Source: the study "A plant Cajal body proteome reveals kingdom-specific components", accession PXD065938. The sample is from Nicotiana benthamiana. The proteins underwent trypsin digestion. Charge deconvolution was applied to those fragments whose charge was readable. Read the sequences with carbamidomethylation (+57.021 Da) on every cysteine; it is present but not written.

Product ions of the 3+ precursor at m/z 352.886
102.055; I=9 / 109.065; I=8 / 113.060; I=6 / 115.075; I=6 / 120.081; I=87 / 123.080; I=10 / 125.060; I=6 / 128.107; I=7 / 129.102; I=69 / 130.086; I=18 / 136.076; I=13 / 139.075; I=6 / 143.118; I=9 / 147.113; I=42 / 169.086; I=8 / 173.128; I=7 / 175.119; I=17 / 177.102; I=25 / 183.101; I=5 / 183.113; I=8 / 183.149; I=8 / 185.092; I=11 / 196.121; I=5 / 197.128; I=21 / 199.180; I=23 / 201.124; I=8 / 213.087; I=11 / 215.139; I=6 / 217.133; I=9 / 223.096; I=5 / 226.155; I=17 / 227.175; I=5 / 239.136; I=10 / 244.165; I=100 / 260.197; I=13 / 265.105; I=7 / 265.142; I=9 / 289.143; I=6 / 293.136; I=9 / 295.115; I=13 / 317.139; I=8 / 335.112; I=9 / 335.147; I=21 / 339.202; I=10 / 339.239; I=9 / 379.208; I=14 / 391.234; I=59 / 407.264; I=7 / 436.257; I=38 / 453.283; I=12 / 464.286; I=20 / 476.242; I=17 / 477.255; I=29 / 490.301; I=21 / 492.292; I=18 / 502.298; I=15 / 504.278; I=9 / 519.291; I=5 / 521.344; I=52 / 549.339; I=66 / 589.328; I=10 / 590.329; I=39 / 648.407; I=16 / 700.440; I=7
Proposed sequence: EVKPIVFPK
Chance of being right: 0.99
Competing matches: none
Modifications: none; Calculated mass: 1055.6379 Da; Matched intensity: 50%; Order not fixed by the main ion series: E1-K3, P4-I5
Labelled peaks: {"a1": 102.055, "imm(F)": 120.081, "y1-H2O": 129.102, "y1-NH3": 130.086, "y1": 147.113, "y3++": 196.121, "a2": 201.124, "y2-H2O": 226.155, "y2": 244.165, "b3-H2O": 339.202, "internal-KPI": 339.239, "y3": 391.234, "b4-H2O": 436.257, "y4": 490.301, "b5-H2O": 549.339, "b6-H2O": 648.407, "y6": 700.440}